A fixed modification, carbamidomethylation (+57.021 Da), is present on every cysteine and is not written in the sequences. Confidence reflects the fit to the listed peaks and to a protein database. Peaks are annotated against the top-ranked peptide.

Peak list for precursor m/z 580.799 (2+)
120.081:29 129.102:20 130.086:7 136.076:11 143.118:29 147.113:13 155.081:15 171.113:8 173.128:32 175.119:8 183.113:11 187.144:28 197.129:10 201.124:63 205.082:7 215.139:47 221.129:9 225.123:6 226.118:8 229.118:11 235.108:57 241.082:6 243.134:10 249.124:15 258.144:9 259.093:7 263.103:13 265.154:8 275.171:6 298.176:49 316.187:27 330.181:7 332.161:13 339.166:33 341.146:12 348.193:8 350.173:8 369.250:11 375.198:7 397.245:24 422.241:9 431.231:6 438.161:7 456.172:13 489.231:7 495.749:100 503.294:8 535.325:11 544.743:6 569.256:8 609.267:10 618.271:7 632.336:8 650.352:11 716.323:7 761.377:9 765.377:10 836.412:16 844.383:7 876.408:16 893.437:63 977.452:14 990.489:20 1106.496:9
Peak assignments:
147.113 → y1+
275.171 → y2+
422.241 → y3+
535.325 → y4+
650.352 → y5+
765.377 → y6+
836.412 → y7+
893.437 → y8+
990.489 → y9+
495.749 → y9++
171.113 → b2+
129.102 → y1-H2O+
130.086 → y1-NH3+
258.144 → y2-NH3+
632.336 → y5-H2O+
876.408 → y8-NH3+
143.118 → a2+
226.118 → int(PGA)
341.146 → int(PGAD)
456.172 → int(PGADD)
569.256 → int(PGADDL)
120.081 → F immonium
Candidate peptides: {"GLPGADDLFQK": "secure"}
Modifications: none
Molecular formula: C52H81N13O17
Calculated mass: 1159.5873 Da
Matched intensity: 39%
Bond coverage: 9 of 10
Source protein: Clathrin heavy chain (CHC1, P22137)
Residues: 362-372
Residues the ladder does not order: G1-L2

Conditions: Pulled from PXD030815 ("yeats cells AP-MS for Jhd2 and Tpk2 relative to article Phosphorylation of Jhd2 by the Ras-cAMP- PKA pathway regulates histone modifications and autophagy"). Sample: Saccharomyces cerevisiae. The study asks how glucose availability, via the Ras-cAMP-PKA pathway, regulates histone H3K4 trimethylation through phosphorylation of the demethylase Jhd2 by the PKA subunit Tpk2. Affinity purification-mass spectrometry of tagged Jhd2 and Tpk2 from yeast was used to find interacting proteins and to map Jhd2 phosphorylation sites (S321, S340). Proteins were digested with trypsin. Fragmentation: HCD; instrument: Q Exactive HF.